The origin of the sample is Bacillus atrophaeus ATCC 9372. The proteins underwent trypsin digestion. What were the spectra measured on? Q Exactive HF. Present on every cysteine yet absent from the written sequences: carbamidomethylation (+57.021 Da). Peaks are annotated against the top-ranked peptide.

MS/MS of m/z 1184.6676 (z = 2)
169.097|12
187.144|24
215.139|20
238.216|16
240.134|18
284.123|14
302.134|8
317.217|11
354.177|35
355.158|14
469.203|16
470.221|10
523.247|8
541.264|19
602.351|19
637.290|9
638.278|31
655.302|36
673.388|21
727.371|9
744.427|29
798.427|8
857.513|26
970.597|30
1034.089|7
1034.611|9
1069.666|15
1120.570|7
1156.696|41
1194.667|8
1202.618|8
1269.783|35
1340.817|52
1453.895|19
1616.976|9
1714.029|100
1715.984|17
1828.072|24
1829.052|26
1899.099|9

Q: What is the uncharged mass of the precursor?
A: 2367.321 Da, obtained as 2 × (m/z − 1.00728).

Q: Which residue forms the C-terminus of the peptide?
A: K (lysine).

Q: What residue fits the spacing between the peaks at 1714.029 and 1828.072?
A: The gap is 114.043, which matches asparagine (N), residue mass 114.043.

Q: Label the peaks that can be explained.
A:
1714.03 → y17
1340.82 → y14
1156.70 → y12
655.30 → b7
1269.78 → y13
354.18 → int(PAAN)
638.28 → b7-NH3
970.60 → y10
744.43 → y8
857.51 → y9
1828.07 → y18
673.39 → y7
541.26 → b6
1453.90 → y15
602.35 → y6
240.13 → int(PAA)
1069.67 → y11
284.12 → b3-H2O
169.10 → b2-H2O
317.22 → y3
470.22 → b5
637.29 → b7-H2O
1616.98 → y16
1899.10 → y19
302.13 → b3
523.25 → b6-H2O
1034.09 → y21++

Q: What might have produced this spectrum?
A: SVDPAANPYLALSVLLAAGLDGIK
Assignment confidence: very likely, 90%
Next best: n/a

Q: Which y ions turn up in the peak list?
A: y3, y6, y7, y8, y9, y10, y11, y12, y13, y14, y15, y16, y17, y18, y19 and y21.

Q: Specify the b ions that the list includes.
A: b3, b5, b6 and b7.

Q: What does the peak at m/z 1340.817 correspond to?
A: Ion y14 is the peak at m/z 1340.817: the last 14 residues (ALSVLLAAGLDGIK), charge 1+.